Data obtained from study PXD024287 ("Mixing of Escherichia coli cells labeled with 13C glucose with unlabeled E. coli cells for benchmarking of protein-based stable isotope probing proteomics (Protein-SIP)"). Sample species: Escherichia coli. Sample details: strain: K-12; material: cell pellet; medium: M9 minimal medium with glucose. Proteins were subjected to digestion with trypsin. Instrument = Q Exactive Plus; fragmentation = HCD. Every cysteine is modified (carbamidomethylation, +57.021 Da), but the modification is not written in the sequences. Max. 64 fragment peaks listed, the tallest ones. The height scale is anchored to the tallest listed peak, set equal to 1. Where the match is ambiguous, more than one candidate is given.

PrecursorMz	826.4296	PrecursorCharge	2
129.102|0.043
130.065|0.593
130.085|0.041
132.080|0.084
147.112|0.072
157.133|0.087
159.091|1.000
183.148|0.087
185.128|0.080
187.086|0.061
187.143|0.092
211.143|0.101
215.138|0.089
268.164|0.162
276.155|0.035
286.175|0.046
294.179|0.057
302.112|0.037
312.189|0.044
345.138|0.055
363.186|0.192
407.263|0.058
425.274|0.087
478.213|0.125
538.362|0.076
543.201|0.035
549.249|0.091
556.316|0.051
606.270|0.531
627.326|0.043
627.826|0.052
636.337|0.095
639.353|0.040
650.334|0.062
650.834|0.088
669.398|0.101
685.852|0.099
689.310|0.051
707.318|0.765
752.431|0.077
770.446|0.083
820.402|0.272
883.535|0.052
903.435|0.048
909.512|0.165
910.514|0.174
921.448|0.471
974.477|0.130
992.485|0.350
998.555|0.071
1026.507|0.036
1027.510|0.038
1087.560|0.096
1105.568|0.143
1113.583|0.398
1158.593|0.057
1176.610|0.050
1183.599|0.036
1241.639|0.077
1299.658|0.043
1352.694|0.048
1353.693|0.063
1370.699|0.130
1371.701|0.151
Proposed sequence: QLAAANIFPGDM(+15.99)LFK [low]
Neutral mass: 1650.845 Da
What each peak is: 147.112 is y1 | 407.263 is y3 | 294.179 is y2 | 129.102 is y1-H2O | 130.085 is y1-NH3